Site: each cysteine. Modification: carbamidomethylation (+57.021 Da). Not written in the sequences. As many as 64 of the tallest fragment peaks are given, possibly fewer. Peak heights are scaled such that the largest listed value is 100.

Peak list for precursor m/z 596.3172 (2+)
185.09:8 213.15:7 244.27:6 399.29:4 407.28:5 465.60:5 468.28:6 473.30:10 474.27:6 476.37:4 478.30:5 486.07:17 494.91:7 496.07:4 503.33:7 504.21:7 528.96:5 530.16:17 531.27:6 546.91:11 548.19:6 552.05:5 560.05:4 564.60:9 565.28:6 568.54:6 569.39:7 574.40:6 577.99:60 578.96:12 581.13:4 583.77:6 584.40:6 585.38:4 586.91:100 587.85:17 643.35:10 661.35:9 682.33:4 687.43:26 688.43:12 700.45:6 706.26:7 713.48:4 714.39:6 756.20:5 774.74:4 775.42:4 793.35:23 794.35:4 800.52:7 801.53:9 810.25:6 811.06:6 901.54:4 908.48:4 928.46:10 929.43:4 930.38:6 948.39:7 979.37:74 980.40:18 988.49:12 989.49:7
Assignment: VIGESLDAYPK
Certainty: confident
Close rivals: none found
Modifications: none | Calculated monoisotopic mass: 1190.6183 Da | Error: +1.3 ppm | Bond coverage: 7 of 10 | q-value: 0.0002 | Neutral mass: 1190.620 Da
Peak identities: {"185.09": "a2", "213.15": "b2", "407.28": "y3", "478.30": "y4", "486.07": "b5", "546.91": "y10^2+", "586.91": "precursor-18^2+", "706.26": "y6", "714.39": "b7", "793.35": "y7", "794.35": "y7 isotope", "930.38": "b9-18", "948.39": "b9", "979.37": "y9", "980.40": "y9 isotope"}

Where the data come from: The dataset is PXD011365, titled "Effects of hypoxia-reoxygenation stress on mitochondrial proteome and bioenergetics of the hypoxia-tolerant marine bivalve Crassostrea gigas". The sample derives from Magallana gigas. Sample details: material: gill mitochondria; extract: phosphoprotein-enriched mitochondrial proteins. Digestion was done with trypsin. MS2 resolution: low (0.5 m/z tolerance).